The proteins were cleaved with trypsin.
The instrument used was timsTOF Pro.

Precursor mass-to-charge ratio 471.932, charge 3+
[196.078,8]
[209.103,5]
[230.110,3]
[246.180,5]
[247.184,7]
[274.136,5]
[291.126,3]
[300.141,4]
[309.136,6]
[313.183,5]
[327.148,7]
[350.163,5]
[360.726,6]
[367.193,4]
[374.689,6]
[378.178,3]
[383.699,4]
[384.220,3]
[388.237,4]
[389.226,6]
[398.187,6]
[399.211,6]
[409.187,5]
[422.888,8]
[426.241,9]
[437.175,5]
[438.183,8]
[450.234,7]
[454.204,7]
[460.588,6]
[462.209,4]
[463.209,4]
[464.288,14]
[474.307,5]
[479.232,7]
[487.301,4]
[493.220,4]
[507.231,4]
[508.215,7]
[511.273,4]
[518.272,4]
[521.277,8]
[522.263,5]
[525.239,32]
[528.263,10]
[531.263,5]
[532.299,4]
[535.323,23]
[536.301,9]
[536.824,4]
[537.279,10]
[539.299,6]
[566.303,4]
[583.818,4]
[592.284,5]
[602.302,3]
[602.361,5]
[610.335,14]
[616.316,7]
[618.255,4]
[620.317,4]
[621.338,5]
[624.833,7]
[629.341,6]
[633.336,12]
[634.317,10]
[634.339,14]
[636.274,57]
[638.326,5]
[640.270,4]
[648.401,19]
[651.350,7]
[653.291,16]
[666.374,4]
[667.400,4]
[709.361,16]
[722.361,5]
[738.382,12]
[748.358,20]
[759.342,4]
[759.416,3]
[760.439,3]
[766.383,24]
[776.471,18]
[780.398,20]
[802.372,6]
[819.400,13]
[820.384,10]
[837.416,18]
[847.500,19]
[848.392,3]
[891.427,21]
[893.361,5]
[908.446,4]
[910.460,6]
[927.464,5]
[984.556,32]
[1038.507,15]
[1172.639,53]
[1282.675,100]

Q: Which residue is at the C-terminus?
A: K, that is, lysine.

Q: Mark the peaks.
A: 246.180 y2, 464.288 y4, 535.323 y5, 648.401 y6, 776.471 y7, 847.500 y8, 984.556 y9, 536.301 y10++, 1172.639 y11, 638.326 b6, 766.383 b7, 383.699 b7++, 511.273 b10++, 634.339 b12++, 1282.675 y12-H2O, 620.317 b6-H2O, 374.689 b7-H2O++, 738.382 a7, 384.220 int(AQIA), 454.204 int(QTSH)

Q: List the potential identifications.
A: IQTSHAQIAAFVK
Estimated probability: 0.99
Alternative assignments: nothing close